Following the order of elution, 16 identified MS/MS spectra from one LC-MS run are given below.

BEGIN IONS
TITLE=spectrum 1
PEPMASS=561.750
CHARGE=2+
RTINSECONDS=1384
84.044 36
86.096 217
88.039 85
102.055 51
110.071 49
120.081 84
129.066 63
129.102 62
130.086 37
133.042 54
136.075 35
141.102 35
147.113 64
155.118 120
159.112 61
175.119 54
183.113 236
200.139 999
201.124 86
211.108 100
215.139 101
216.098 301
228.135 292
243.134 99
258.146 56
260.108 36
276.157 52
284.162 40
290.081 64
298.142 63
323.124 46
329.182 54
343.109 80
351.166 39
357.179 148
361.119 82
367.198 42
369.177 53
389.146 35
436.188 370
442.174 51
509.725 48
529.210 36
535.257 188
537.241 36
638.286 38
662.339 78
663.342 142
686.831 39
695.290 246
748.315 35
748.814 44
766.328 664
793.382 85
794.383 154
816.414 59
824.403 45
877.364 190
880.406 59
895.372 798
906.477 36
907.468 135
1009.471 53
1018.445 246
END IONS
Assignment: NLEAC(cam)VC(cam)EK
Conf.: 99%
Other contenders: none close
Fragment ions: a2 at 200.14, y7 at 895.37, y6 at 766.33, y3 at 436.19, b2 at 228.14, y5 at 695.29, imm L/I at 86.10, y7-18 at 877.36, y4 at 535.26, b3 at 357.18, int. LE-28 at 215.14, b2-17 at 211.11, int. LE at 243.13, int. EAC(cam) at 361.12, int. EAC(cam)-18 at 343.11, y1 at 147.11, int. C(cam)E at 290.08, y1-18 at 129.10, y2-18 at 258.15, imm C(cam) at 133.04, a3 at 329.18, y2 at 276.16, imm E at 102.06, y1-17 at 130.09, int. C(cam)V at 260.11, imm E-18 at 84.04, y6-18 at 748.32

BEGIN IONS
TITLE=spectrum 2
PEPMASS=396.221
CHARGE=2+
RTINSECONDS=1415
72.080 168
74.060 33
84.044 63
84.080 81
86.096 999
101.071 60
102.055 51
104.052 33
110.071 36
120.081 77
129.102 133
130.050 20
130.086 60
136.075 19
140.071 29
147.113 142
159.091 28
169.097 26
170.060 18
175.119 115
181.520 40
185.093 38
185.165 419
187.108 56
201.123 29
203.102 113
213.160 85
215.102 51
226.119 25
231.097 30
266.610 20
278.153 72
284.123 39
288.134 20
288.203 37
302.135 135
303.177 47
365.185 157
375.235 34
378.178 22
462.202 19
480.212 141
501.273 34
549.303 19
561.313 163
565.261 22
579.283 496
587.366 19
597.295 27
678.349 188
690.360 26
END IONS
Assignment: IVVDSMK
Conf.: 99%
Other contenders: none close
Fragment ions: imm L/I at 86.10, y5 at 579.28, a2 at 185.17, y6 at 678.35, imm V at 72.08, y3 at 365.19, y1 at 147.11, y4 at 480.21, int. VDS at 302.14, y1-18 at 129.10, b2 at 213.16, imm K-17 at 84.08, y2 at 278.15, y1-17 at 130.09, int. VD-28 at 187.11, int. VD at 215.10, int. VDS-18 at 284.12, imm M at 104.05, y4-18 at 462.20

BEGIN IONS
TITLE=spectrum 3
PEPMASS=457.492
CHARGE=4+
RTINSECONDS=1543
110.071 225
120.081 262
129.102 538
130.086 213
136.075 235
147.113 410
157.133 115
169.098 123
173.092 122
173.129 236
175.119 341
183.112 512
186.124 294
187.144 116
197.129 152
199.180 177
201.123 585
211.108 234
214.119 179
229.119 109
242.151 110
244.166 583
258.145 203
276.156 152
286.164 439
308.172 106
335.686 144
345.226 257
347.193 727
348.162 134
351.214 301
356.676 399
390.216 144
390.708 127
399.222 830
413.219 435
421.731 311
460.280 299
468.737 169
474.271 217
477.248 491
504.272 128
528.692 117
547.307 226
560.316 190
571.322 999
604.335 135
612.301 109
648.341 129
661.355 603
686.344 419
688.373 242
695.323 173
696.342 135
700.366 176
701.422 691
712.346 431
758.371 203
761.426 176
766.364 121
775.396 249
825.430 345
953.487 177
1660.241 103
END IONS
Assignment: KAHVM(ox)EIQVNGGSIAEK
Conf.: 99%
Other contenders: none close
Fragment ions: y3 at 347.19, y7 at 661.36, y1-18 at 129.10, b2-17 at 183.11, b8^2 at 477.25, b7^2 at 413.22, b6 at 712.35, y1 at 147.11, b6^2 at 356.68, b7 at 825.43, y4 at 460.28, y8 at 775.40, y5 at 547.31, imm H at 110.07, y1-17 at 130.09, y2-18 at 258.15, y8-17 at 758.37, b8 at 953.49, b6-17 at 695.32, b8-17^2 at 468.74, y2 at 276.16, y6 at 604.34, y13^2 at 696.34, b6-17^2 at 348.16, int. AHV at 308.17

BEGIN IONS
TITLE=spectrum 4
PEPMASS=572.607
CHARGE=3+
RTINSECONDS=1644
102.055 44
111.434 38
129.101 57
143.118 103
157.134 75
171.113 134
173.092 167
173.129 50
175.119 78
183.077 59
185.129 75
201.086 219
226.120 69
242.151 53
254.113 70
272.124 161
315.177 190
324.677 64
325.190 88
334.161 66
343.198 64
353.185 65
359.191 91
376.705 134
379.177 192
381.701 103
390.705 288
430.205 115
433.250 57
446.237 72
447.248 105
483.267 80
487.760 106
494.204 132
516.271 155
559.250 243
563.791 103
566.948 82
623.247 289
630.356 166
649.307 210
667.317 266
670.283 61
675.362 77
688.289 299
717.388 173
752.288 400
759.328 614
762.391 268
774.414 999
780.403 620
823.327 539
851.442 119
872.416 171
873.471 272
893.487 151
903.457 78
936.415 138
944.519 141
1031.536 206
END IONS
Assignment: KDHGAASILAEEDGM(ox)R
Conf.: 99%
Other contenders: none close
Fragment ions: b8 at 780.40, y7-64 at 759.33, y7 at 823.33, y6 at 752.29, y6-64 at 688.29, y5 at 623.25, b8^2 at 390.71, b8-18 at 762.39, b7 at 667.32, y5-64 at 559.25, b7-18 at 649.31, y3 at 379.18, y3-64 at 315.18, y8-64 at 872.42, b9 at 893.49, y8 at 936.42, y4 at 494.20, y4-64 at 430.21, b9^2 at 447.25, b8-18^2 at 381.70, y1 at 175.12, b2-18 at 226.12, b7^2 at 334.16, int. AASI at 343.20, imm E at 102.06
Probable second peptide in the scan: EAAVGSLASSPR (2+, m/z 572.80): b2 at 201.09, b3 at 272.12, y4 at 446.24, y6 at 630.36, y7 at 717.39, y8 at 774.41, y10 at 944.52

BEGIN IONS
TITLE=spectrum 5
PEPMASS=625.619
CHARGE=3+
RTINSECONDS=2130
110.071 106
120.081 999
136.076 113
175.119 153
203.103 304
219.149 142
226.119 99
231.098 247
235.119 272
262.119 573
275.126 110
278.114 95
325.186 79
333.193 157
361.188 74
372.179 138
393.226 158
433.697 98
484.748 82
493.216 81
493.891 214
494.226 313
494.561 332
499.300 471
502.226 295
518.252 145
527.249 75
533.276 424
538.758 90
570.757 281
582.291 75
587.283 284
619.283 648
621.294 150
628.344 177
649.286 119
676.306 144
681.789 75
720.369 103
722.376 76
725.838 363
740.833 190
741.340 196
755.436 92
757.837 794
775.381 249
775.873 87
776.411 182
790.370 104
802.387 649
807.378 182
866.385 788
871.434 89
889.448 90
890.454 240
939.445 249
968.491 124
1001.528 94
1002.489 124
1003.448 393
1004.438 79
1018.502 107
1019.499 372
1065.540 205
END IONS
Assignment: GGFVYNPHHPNM(ox)DFAR
Conf.: 99%
Other contenders: none close
Fragment ions: imm F at 120.08, y12^2 at 757.84, y7 at 866.39, y7-64 at 802.39, y10^2 at 619.28, b3 at 262.12, y8 at 1003.45, y12-64^2 at 725.84, y8^2 at 502.23, y10-64^2 at 587.28, y9^2 at 570.76, int. PH at 235.12, y8-64 at 939.45, y13^2 at 807.38, y3 at 393.23, a4 at 333.19, y1 at 175.12, y11^2 at 676.31, int. PHH at 372.18, imm Y at 136.08, int. HH at 275.13, imm H at 110.07, y7^2 at 433.70, int. YN at 278.11, y9-64^2 at 538.76, y8-18^2 at 493.22, b4 at 361.19

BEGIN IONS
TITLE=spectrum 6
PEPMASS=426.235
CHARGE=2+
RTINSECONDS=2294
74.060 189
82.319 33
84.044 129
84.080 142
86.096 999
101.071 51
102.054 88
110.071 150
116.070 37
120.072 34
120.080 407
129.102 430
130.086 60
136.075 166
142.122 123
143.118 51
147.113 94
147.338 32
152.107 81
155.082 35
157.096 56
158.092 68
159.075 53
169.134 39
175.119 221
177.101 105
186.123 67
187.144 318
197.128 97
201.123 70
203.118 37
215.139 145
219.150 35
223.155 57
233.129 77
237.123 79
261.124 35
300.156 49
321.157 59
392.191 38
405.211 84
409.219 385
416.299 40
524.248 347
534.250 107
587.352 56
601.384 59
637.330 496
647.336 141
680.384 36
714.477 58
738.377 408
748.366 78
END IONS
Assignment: LTIDAYR
Conf.: 99%
Other contenders: none close
Fragment ions: imm L/I at 86.10, y5 at 637.33, y6 at 738.38, y3 at 409.22, y4 at 524.25, a2 at 187.14, y1 at 175.12, imm T at 74.06, imm Y at 136.08, b2 at 215.14, b2-18 at 197.13, y1-17 at 158.09, y2-17 at 321.16, int. IDA at 300.16, y3-17 at 392.19

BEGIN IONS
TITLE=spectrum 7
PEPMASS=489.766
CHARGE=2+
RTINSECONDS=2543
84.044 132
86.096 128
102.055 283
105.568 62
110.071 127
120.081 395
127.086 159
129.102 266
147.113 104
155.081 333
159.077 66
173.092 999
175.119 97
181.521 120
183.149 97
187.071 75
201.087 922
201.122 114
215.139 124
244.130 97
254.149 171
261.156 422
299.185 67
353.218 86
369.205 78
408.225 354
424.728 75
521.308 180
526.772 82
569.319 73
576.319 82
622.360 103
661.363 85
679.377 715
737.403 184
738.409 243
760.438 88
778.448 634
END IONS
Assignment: AEVGTLFNK
Conf.: 99%
Other contenders: none close
Fragment ions: a2 at 173.09, b2 at 201.09, y6 at 679.38, y7 at 778.45, y2 at 261.16, imm F at 120.08, y3 at 408.23, imm E at 102.06, y1-18 at 129.10, y4 at 521.31, imm E-18 at 84.04, imm L/I at 86.10, int. TL at 215.14, y1 at 147.11, y5 at 622.36, y2-17 at 244.13, y7-18 at 760.44, y6-18 at 661.36, int. GT at 159.08

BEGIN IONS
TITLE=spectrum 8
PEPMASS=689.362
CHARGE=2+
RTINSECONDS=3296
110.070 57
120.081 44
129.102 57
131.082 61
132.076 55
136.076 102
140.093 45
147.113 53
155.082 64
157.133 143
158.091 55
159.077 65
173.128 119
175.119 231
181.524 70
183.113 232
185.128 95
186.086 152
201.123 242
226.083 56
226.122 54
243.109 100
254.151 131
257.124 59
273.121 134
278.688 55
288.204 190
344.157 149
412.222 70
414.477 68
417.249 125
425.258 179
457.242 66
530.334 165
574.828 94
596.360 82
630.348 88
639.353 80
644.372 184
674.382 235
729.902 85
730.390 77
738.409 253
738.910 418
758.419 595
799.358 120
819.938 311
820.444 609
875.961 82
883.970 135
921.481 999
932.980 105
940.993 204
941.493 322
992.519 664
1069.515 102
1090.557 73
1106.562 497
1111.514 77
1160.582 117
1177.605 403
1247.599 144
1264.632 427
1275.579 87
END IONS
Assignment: ISANAYNNLEIR
Conf.: 99%
Other contenders: none close
Fragment ions: y7 at 921.48, y8 at 992.52, y6 at 758.42, y9 at 1106.56, y11 at 1264.63, y10 at 1177.61, b2 at 201.12, b2-18 at 183.11, y1 at 175.12, y2 at 288.20, y5 at 644.37, y4 at 530.33, int. AN at 186.09, int. SANA at 344.16, y11-17 at 1247.60, int. SAN at 273.12, b3-18 at 254.15, y3 at 417.25, a2 at 173.13, y10-17 at 1160.58, imm Y at 136.08, b5 at 457.24, int. SA at 159.08, int. SA-28 at 131.08, int. ANA at 257.12, y1-17 at 158.09

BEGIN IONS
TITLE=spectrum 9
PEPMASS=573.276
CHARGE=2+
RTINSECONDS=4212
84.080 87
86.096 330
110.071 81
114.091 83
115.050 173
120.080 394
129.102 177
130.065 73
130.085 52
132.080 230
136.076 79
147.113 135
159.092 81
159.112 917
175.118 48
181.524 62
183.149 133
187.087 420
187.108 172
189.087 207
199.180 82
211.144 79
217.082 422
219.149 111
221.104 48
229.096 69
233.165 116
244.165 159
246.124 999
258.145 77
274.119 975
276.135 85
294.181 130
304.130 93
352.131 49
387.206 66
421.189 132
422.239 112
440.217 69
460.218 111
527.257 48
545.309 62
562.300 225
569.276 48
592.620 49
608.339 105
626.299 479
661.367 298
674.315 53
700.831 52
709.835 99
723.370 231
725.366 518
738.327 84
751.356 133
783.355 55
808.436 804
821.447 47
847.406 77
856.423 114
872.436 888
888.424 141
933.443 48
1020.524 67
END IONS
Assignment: SWFVGM(ox)FQK
Conf.: 99%
Other contenders: none close
Fragment ions: a2 at 246.12, b2 at 274.12, y7 at 872.44, y7-64 at 808.44, y6 at 725.37, y5 at 626.30, imm F at 120.08, y6-64 at 661.37, y5-64 at 562.30, y1-18 at 129.10, y1 at 147.11, b3 at 421.19, y3 at 422.24, imm K-17 at 84.08, imm W at 159.09, y2-17 at 258.15, y1-17 at 130.09, int. GM(ox)F at 352.13, y4 at 569.28

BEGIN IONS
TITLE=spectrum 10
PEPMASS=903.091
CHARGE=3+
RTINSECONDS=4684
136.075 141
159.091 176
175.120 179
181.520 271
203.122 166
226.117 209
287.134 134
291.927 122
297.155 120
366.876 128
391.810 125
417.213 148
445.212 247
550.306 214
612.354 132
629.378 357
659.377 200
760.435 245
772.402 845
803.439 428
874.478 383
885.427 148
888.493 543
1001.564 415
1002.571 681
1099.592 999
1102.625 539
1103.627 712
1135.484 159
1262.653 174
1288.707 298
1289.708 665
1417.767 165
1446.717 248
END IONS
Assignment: LMGETSQDSSQPPSYPQASSPPFLR
Conf.: 90%
Other contenders: none close
Fragment ions: y10 at 1099.59, y14^2 at 772.40, y7 at 803.44, y8 at 874.48, y5 at 629.38, int. PPSY at 445.21, y10^2 at 550.31, y1 at 175.12, y11 at 1262.65, imm Y at 136.08, int. QAS at 287.13, y5-17 at 612.35, int. PQA at 297.16
Probable second peptide in the scan: VMTGGAWTLQTAAAATVR (2+, m/z 902.97): y8 at 760.44, y9 at 888.49, y11 at 1102.63, y12 at 1288.71

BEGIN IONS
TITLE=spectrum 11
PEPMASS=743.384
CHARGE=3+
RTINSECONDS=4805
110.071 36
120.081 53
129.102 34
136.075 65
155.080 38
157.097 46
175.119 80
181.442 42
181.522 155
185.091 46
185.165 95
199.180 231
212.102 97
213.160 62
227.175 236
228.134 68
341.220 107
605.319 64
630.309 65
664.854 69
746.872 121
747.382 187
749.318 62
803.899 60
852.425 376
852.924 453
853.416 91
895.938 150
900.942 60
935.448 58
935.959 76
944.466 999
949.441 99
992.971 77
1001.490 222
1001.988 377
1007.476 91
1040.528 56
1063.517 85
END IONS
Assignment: LLNPSPNPGEERDLLSSFSR
Conf.: 90%
Other contenders: none close
Fragment ions: y17^2 at 944.47, y15^2 iso1 at 852.92, y18^2 iso1 at 1001.99, y15^2 at 852.43, b2 at 227.18, a2 at 199.18, y18^2 at 1001.49, y16^2 at 895.94, y13^2 at 746.87, b3 at 341.22, int. NP at 212.10, y1 at 175.12, y18-17^2 at 992.97, y17-17^2 at 935.96, int. LN at 228.13, y10^2 at 605.32, y14^2 at 803.90, imm F at 120.08, int. PS-28 at 157.10, int. PS at 185.09

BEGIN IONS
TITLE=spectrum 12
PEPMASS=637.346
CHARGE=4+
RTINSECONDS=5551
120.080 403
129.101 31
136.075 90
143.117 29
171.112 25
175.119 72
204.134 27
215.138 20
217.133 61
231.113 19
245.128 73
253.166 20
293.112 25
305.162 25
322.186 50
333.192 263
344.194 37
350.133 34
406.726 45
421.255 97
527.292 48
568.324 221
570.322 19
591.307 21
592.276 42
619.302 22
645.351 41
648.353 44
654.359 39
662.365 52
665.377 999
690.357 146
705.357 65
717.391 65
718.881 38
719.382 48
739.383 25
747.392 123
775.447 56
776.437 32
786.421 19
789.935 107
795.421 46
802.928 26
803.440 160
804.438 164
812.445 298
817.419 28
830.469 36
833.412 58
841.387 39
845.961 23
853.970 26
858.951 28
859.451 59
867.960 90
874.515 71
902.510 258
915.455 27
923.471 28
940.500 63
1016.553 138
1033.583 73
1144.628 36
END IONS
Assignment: LREQYLVNKYEGIQFPFVFR
Conf.: 99%
Other contenders: none close
Fragment ions: y5 at 665.38, imm F at 120.08, y6 at 812.45, y5^2 at 333.19, b7 at 902.51, y4 at 568.32, b6 iso1 at 804.44, b6 at 803.44, b5 at 690.36, b8 at 1016.55, b12^2 at 747.39, y3 at 421.26, imm Y at 136.08, b14^2 at 867.96, int. FP at 245.13, y1 at 175.12, a7 at 874.52, y7 at 940.50, int. FP-28 at 217.13, b14-17^2 at 859.45, a6 at 775.45, a5 at 662.37, y2 at 322.19, b4 at 527.29, b11^2 iso1 at 719.38, y6-17 at 795.42, y6^2 at 406.73, y5-17 at 648.35, b10-18^2 at 645.35, b10^2 at 654.36, b11^2 at 718.88, int. PFV at 344.19, int. YEG at 350.13, int. GI-28 at 143.12, y7-17 at 923.47, b14-18^2 at 858.95, int. GI at 171.11, y2-17 at 305.16, int. YE at 293.11, b2-17 at 253.17, b6-17 at 786.42

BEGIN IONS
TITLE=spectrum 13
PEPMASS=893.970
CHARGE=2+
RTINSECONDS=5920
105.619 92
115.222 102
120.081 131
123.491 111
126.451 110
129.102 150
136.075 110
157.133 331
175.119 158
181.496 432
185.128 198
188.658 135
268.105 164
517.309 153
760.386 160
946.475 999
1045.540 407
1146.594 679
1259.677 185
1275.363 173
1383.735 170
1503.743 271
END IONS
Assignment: AIVDELTVWQDTLQR
Conf.: 99%
Other contenders: none close
Fragment ions: y7 at 946.48, y9 at 1146.59, y8 at 1045.54, a2 at 157.13, y12 at 1503.74, b2 at 185.13, y10 at 1259.68, y6 at 760.39, y1 at 175.12, y4 at 517.31

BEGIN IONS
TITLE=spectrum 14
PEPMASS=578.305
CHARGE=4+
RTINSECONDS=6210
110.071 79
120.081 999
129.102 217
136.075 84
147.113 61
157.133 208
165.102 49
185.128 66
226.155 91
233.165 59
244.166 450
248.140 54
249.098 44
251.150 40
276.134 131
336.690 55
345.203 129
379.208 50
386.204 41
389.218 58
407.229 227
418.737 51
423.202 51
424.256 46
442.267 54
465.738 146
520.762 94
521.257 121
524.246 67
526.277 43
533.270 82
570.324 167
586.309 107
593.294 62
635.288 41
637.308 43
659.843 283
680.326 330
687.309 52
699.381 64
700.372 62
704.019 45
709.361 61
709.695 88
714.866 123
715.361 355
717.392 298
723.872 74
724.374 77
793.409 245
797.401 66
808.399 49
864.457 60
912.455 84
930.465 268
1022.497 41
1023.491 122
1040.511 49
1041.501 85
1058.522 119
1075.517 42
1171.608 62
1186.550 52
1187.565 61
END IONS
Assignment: ALKEQFFQFLQHLSADYPK
Conf.: 99%
Other contenders: none close
Fragment ions: imm F at 120.08, y2 at 244.17, y12-17^2 at 715.36, y6 at 680.33, b6 at 717.39, y11^2 at 659.84, y8 at 930.47, y7 at 793.41, y3 at 407.23, y1-18 at 129.10, a2 at 157.13, b5 at 570.32, y8^2 at 465.74, int. QF at 276.13, y12-18^2 at 714.87, y9-17^2 at 521.26, y9 at 1058.52, y10^2 at 586.31, y9-18^2 at 520.76, y2-18 at 226.16, y17^3 iso1 at 709.70, y9-17 at 1041.50, y8-18 at 912.46, imm Y at 136.08, int. KEQF at 533.27, imm H at 110.07, y12^2 iso1 at 724.37, y12^2 at 723.87, b2 at 185.13, y13^2 at 797.40, b6-18 at 699.38, y10 at 1171.61, y5 at 593.29, b6-17 at 700.37, y1 at 147.11, y17^3 at 709.36, b7 at 864.46, y3-18 at 389.22, int. QF-28 at 248.14, b4 at 442.27, int. QFF at 423.20, int. LQH at 379.21, y9-18 at 1040.51, b4-18 at 424.26, int. FLQH at 526.28, int. KEQ at 386.20, int. HL at 251.15

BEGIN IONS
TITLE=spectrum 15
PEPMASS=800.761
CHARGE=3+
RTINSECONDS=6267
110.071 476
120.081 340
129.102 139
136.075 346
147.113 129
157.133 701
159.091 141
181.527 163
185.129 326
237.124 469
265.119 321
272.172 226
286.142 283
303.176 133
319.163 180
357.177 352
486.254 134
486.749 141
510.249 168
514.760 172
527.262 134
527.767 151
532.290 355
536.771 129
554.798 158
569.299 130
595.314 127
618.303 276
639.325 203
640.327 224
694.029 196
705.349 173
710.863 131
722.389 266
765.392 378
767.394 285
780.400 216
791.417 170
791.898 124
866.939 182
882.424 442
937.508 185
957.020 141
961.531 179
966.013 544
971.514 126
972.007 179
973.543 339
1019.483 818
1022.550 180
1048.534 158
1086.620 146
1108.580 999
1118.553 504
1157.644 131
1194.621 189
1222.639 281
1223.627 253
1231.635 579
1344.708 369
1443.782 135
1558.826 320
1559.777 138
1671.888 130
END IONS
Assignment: AIDGLGTTIDVILVHGTLYEGDK
Conf.: 99%
Other contenders: none close
Fragment ions: y21^2 at 1108.58, y9 at 1019.48, a2 at 157.13, y11 at 1231.64, y18^2 at 966.01, y10 at 1118.55, imm H at 110.07, y8 at 882.42, y12 at 1344.71, b4 at 357.18, imm Y at 136.08, b2 at 185.13, y14 at 1558.83, int. IDG at 286.14, y13^2 at 722.39, y17^2 at 937.51, y19^2 at 1022.55, y3 at 319.16, y9^2 at 510.25, y18-18^2 at 957.02, y1-18 at 129.10, y13 at 1443.78, y15 at 1671.89, y1 at 147.11

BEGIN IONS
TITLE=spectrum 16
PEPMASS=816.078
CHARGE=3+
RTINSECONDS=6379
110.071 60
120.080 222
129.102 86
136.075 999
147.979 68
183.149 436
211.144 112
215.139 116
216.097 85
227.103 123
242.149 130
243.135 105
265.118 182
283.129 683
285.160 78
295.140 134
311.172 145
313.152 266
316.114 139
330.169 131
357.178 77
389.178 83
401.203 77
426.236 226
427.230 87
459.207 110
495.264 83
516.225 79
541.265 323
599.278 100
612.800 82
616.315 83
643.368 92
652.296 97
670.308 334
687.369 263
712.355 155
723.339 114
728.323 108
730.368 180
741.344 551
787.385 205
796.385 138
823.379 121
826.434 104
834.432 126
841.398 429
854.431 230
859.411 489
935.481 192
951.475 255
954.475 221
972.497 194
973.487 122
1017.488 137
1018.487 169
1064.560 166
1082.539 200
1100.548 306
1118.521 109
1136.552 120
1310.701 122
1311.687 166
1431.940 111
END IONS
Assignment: IESELGTEIQPIPSQIDEAIYT
Conf.: 90%
Other contenders: none close
Fragment ions: imm Y at 136.08, y2 at 283.13, b8 at 859.41, int. PI-28 at 183.15, b8-18 at 841.40, int. PSQIDE at 670.31, int. PSQID at 541.27, b10 at 1100.55, int. PSQ at 313.15, int. IPSQ at 426.24, b9-18 at 954.48, b10-18 at 1082.54, b9 at 972.50, y2-18 at 265.12, b7 at 730.37, b7-18 at 712.36, int. DEA at 316.11, int. PSQ-18 at 295.14, b3 at 330.17, int. IQ at 242.15, b12 at 1310.70, y10 at 1136.55, a2 at 215.14, int. PI at 211.14, b4 at 459.21, y10-18 at 1118.52, b2 at 243.14, int. SQ at 216.10, int. QID at 357.18, int. ELGT at 401.20

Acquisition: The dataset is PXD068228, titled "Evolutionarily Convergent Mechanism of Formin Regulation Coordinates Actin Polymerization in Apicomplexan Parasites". The sample was obtained from Toxoplasma gondii ME49. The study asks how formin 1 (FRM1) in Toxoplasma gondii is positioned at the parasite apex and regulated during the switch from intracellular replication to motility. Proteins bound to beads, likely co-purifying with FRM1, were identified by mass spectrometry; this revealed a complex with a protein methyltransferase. Bead-bound proteins boiled in reducing buffer, partly separated on 12% Bis-Tris gel, Coomassie-stained, excised, reduced, alkylated, trypsin-digested in gel; 2 h C18 nanoLC on Orbitrap Eclipse, data-dependent HCD MS2. Sample conditions: strain: ME49; extract: in-gel tryptic digest. Digestion of the proteins employed trypsin. The instrument was Orbitrap Eclipse.